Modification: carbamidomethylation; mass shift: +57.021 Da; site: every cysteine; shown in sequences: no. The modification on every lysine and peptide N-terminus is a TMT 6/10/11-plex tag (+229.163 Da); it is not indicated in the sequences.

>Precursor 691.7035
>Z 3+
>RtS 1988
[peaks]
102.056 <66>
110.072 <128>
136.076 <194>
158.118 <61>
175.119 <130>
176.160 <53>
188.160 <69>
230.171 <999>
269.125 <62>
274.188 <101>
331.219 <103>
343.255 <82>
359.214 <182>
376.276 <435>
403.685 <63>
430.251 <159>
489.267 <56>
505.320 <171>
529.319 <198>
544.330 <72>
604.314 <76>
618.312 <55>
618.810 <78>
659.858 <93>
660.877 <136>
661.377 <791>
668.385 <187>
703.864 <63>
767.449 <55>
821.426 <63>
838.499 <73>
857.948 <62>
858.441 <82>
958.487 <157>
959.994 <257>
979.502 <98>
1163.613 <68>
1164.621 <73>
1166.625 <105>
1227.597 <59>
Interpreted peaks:
y1 +K	376.276
y2 +E	505.320
y3 +Y	668.385
y4 +V	767.449
y12²⁺	857.948
b1 +E	359.214
b2 +A	430.251
b3 +V	529.319
b5 +YE	821.426
b6²⁺ +R	489.267
b8²⁺ +EE	618.312
a1	331.219
imm. E	102.056
imm. Y	136.076
tag ion	230.171
b8²⁺+i	618.810
Proposed peptide: EAVYEREEAVYEK
Match probability: 99%
Close rivals: none
Mods: only the fixed ones
Molecular formula: C87[13C]8H147N19[15N]2O30
Calculated monoisotopic mass: 2072.0832 Da
Share of listed intensity explained: 51%
Bond coverage: 10 of 12
Measured neutral mass: 2072.089 Da

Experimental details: Source species: Mus musculus. The proteins were cleaved with trypsin. Spectra were acquired by HCD fragmentation; the instrument was Q Exactive.